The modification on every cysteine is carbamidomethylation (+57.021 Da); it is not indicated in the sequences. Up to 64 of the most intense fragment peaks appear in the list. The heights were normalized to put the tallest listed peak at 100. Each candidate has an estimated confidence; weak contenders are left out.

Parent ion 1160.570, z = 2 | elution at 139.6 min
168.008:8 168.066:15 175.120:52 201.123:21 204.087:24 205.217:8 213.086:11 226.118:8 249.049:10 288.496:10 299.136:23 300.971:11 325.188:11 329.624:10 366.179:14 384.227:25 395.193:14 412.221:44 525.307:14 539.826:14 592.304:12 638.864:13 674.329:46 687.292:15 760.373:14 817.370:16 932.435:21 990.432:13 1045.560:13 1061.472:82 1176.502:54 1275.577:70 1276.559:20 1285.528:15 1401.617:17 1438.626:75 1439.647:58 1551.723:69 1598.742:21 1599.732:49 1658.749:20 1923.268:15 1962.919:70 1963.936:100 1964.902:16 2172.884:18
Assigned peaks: 175.12: y1; 201.12: a2; 299.14: internal-PSN; 412.22: internal-PSNI; 525.31: internal-PSNIL; 674.33: y5; 932.44: y8; 1061.47: y9; 1176.50: y10; 1275.58: y11; 1438.63: y12; 1551.72: y13; 1962.92: y17; 1963.94: y17 isotope
Suggested sequence: DLKPSNILYVDESGNPECLR at M+1
Assignment confidence: 80%
Not ruled out: DLKPSN(deam)ILYVDESGNPECLR (10%)
The 1 Da shift has two readings: isotope or deamidation.

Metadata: The sample under study is from Homo sapiens. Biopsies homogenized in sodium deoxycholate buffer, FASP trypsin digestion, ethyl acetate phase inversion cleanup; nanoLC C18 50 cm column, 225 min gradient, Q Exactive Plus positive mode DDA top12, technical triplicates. Experimental condition: material: colon mucosa biopsy (sigmoid); clinical group: healthy control; method: nanoLC C18, Q Exactive Plus, positive DDA, label-free. Proteolytic enzyme: trypsin. Method used for fragmentation: HCD.